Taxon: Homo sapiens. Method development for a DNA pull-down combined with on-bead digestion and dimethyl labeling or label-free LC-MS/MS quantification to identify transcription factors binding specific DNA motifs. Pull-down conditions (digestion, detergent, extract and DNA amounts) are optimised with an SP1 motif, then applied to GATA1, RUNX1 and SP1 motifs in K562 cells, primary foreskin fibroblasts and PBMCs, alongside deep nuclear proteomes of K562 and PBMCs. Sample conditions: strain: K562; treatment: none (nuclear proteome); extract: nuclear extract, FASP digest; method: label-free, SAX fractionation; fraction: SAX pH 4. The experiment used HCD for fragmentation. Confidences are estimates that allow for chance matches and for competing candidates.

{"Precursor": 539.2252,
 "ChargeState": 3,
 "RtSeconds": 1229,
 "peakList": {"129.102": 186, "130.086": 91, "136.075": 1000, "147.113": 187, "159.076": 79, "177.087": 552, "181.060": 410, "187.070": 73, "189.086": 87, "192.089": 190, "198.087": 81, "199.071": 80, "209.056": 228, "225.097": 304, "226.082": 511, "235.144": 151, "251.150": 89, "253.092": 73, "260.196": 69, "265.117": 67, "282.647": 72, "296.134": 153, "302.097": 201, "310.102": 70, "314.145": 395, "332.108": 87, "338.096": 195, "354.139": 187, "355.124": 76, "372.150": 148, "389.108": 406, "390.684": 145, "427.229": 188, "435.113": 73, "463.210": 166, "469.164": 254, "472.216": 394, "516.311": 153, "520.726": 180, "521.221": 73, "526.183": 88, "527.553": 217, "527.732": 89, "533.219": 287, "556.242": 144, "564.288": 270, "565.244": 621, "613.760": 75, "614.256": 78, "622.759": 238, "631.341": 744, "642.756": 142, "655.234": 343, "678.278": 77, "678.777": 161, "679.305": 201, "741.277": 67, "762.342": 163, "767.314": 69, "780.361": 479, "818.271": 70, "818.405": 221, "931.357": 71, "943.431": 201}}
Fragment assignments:
177.087: y2
314.145: y3
427.229: y4
564.288: y5
282.647: y5^2
780.361: y7
390.684: y7^2
943.431: y8
472.216: y8^2
565.244: y10^2
622.759: y11^2
372.150: b3
159.076: y2-18
296.134: y3-18
463.210: y8-18^2
527.732: y9-18^2
556.242: y10-18^2
613.760: y11-18^2
678.278: y12-18^2
225.097: b2-18
226.082: b2-17
354.139: b3-18
355.124: b3-17
469.164: b4-18
526.183: b5-18
655.234: b6-18
642.756: b11-18^2
533.219: prec-18^3
187.070: int GE
251.150: int HL
253.092: int DH
265.117: int YT
302.097: int EN(deam)G
136.075: immonium Y
614.256: y11-18^2+i
Ranked matches: {"QNEN(deam)GEYTDHLHSA": 0.99}
Modified residues: deamidation on N4; Calculated mass: 1614.6546 Da; Explained intensity: 62%; Protein: Upstream-binding protein 1 (UBP1, Q9NZI7); Position in protein: 215-228; Protein's organism: Homo sapiens; Measured neutral mass: 1614.654 Da; Stretches of unproven order: Q1-E3, G5-E6, T8-D9, S13-A14